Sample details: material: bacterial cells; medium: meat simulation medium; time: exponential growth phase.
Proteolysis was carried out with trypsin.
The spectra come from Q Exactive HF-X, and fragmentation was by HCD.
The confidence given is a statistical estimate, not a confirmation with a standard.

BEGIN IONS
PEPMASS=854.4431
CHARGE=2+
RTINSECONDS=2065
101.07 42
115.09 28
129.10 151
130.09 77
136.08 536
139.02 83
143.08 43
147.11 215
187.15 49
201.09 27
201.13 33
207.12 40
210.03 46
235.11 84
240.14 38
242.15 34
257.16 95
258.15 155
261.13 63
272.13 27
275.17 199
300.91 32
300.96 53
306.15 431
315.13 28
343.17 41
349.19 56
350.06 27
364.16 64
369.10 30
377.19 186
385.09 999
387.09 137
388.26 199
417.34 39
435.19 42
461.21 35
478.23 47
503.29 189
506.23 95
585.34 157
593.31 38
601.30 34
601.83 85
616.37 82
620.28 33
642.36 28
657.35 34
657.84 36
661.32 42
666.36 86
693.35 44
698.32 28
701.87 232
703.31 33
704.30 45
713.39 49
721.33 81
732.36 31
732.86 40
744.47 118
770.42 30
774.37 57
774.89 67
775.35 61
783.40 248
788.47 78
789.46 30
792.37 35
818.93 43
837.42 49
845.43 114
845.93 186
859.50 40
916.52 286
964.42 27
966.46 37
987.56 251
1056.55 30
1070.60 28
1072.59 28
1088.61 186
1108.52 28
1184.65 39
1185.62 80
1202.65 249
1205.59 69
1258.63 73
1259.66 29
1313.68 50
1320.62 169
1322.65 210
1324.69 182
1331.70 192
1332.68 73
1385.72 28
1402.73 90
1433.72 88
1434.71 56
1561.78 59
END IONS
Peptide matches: {"AAYAENTAGDKIDIQK": "secure"}
Mods: none
Theoretical neutral mass: 1706.8475 Da
Error: +14.1 ppm
Intensity explained: 68%
Backbone bonds with an ion: 15 of 15
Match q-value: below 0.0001
Order not shown by the fragments: none
Ion assignments:
147.11 → y_1
275.17 → y_2
388.26 → y_3
503.29 → y_4
616.37 → y_5
744.47 → y_6
859.50 → y_7
916.52 → y_8
987.56 → y_9
1088.61 → y_10
1202.65 → y_11
601.83 → y_11(2+)
1331.70 → y_12
666.36 → y_12(2+)
1402.73 → y_13
701.87 → y_13(2+)
783.40 → y_14(2+)
818.93 → y_15(2+)
143.08 → b_2
306.15 → b_3
377.19 → b_4
506.23 → b_5
620.28 → b_6
721.33 → b_7
792.37 → b_8
964.42 → b_10
1205.59 → b_12
1320.62 → b_13
1433.72 → b_14
1561.78 → b_15
129.10 → y_1-H2O
130.09 → y_1-NH3
257.16 → y_2-H2O
258.15 → y_2-NH3
1070.60 → y_10-H2O
1184.65 → y_11-H2O
1185.62 → y_11-NH3
593.31 → y_11-NH3(2+)
1313.68 → y_12-H2O
657.35 → y_12-H2O(2+)
657.84 → y_12-NH3(2+)
1385.72 → y_13-NH3
693.35 → y_13-NH3(2+)
774.89 → y_14-NH3(2+)
703.31 → b_7-H2O
704.30 → b_7-NH3
115.09 → a_2
349.19 → a_4
478.23 → a_5
845.43 → prec-H2O(2+)
845.93 → prec-NH3(2+)
201.09 → int(AE)
207.12 → int(AY-CO)
235.11 → int(AY)
242.15 → int(IQ)
315.13 → int(AEN)
364.16 → int(YAE)
435.19 → int(AYAE)
101.07 → imm(Q)
136.08 → imm(Y)